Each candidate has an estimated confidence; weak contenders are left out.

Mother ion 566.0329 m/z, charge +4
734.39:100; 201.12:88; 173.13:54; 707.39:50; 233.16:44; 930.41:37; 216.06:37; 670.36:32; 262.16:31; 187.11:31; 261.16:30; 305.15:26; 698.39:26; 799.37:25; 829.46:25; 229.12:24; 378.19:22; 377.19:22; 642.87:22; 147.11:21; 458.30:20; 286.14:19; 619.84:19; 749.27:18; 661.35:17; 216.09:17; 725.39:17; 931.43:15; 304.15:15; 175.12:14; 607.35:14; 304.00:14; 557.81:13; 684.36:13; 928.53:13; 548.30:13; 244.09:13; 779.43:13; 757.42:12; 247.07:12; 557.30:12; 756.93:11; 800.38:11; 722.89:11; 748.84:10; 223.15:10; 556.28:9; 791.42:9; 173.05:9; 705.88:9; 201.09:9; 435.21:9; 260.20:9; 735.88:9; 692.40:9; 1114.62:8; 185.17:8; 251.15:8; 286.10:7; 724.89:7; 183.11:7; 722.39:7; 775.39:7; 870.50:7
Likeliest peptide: MDSTANEVEAVK[+58.0055]VHSFPTLK
Posterior probability: 0.75
Other possibilities: something unlisted, probability 0.25
Measured neutral mass: 2260.102 Da
Interpreted peaks:
- 707.39: y12²⁺
- 698.39: y12-H2O²⁺
- 829.46: y7
- 642.87: y11²⁺
- 147.11: y1
- 458.30: y4
- 749.27: b7
- 607.35: y10²⁺
- 557.81: y9²⁺
- 928.53: y8
- 247.07: b2
- 756.93: y13²⁺
- 260.20: y2
- 692.40: y6
- 1114.62: y9

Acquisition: Organism of origin: Bos taurus. Conditions of this sample: material: testes parenchyma. Proteolysis: trypsin. Spectra were acquired by HCD fragmentation; the instrument was Q Exactive.